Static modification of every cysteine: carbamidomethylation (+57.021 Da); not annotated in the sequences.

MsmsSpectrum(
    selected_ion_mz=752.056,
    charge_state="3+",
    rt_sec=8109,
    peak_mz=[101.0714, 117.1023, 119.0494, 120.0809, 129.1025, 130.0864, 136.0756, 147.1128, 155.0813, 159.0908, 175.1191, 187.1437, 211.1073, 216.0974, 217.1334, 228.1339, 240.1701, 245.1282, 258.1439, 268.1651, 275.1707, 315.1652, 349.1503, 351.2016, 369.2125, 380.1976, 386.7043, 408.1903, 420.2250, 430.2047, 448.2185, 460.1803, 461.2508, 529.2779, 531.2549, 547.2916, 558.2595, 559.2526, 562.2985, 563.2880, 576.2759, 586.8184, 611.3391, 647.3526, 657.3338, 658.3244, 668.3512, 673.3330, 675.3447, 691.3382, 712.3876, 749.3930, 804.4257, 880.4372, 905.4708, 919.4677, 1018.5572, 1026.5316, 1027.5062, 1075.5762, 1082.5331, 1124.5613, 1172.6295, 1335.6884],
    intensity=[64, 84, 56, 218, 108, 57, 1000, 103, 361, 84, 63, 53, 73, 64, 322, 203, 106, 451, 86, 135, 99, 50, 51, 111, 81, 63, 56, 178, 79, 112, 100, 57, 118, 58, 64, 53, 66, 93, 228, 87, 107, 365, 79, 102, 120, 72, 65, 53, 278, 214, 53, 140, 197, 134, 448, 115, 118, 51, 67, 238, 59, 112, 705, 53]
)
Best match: VQSFGGVPFYPGITLETWQK
Reliability: 0.99
PTMs: none | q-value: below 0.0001 | Protein match: Macrophage-expressed gene 1 protein (Mpeg1, A1L314) | Location: 275-294 | Residues whose order the peaks leave open: V1-Q2, F4-G6, P8-F9
Assigned peaks:
imm Q 101.0714
imm F 120.0809
y1-H2O+ 129.1025
y1-NH3+ 130.0864
imm Y 136.0756
y1+ 147.1128
internal PG 155.0813
imm W 159.0908
b2-NH3+ 211.1073
internal QS 216.0974
internal PF-CO 217.1334
b2+ 228.1339
internal PF 245.1282
y2-NH3+ 258.1439
internal PGI 268.1651
y2+ 275.1707
b3+ 315.1652
internal SFGG 349.1503
internal PGIT 369.2125
internal PFY 408.1903
y3+ 461.2508
b6-NH3+ 559.2526
y4+ 562.2985
b6+ 576.2759
y10++ 586.8184
internal PGITLE 611.3391
a7+ 647.3526
b7-H2O+ 657.3338
b7-NH3+ 658.3244
y11++ 668.3512
y5-H2O+ 673.3330
b7+ 675.3447
y5+ 691.3382
y6+ 804.4257
y7+ 905.4708
b9+ 919.4677
y8+ 1018.5572
y9+ 1075.5762
b10+ 1082.5331
y10+ 1172.6295
y11+ 1335.6884

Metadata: Organism of origin: Mus musculus. Recorded for this sample: genotype: wild type; material: spleen; extract: integral membrane fraction (carbonate-extracted); time: adult. Protease: trypsin.